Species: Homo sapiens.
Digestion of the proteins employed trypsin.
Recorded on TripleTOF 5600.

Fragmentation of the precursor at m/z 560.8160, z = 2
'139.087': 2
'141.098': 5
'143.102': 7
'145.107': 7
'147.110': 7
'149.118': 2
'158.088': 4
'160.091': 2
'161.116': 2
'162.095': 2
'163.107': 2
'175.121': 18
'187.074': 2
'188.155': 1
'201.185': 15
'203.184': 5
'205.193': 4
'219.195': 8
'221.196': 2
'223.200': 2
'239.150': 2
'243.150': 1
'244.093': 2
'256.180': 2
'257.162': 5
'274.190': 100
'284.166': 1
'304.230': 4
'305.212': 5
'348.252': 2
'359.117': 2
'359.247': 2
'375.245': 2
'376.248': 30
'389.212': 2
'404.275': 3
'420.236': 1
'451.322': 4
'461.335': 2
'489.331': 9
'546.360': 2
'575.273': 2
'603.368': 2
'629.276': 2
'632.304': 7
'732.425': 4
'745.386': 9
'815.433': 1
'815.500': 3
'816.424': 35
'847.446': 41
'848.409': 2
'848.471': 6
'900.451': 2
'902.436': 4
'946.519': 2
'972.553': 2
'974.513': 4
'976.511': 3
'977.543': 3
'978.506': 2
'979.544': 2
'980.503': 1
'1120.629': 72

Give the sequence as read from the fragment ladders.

The precursor m/z of 560.8160 at charge 2+ translates to a neutral mass of 1119.617 Da.

Here is the y series, read from the C-terminus and starting from water plus a proton (19.018):
y1 175.121: +156.103 = R
y2 274.190: +99.069 = V
y3 389.212: +115.022 = D
y(n) 575.273: +186.061 = perhaps W, or A + D, or E + G (order unknown)
y(n) 632.304: +57.031 = G
y(n) 745.386: +113.082 = L/I
Subtracting the last y ion from MH+: 375.24 = A with the terminal +304.21

In the b series, reading runs from the N-terminus and begins at a proton (1.007):
b1 376.248: +375.241 = A with the terminal +304.21
b2 489.331: +113.083 = L/I
b3 546.360: +57.029 = G
b4 603.368: +57.008 = G
b5 732.425: +129.057 = E
b6 847.446: +115.021 = D
b7 946.519: +99.073 = V
From the final b ion to the full peptide (MH+, water subtracted): 156.10 = R

The assignment is [iTRAQ8plex]-ALGGEDVR, and calculation gives its mass as 1119.619 Da. The steps do not tell L from I, so the letters chosen there are not shown by the ladders.

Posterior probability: 0.99
Peaks accounted for: 175.121 = y1, 187.074 = int. GE, 244.093 = int. GGE, 256.180 = y2-H2O, 257.162 = y2-NH3, 274.190 = y2, 305.212 = intact tag, 348.252 = a1, 376.248 = b1, 389.212 = y3, 461.335 = a2, 489.331 = b2, 546.360 = b3, 575.273 = y5, 603.368 = b4, 632.304 = y6, 732.425 = b5, 745.386 = y7, 847.446 = b6, 946.519 = b7, 1120.629 = p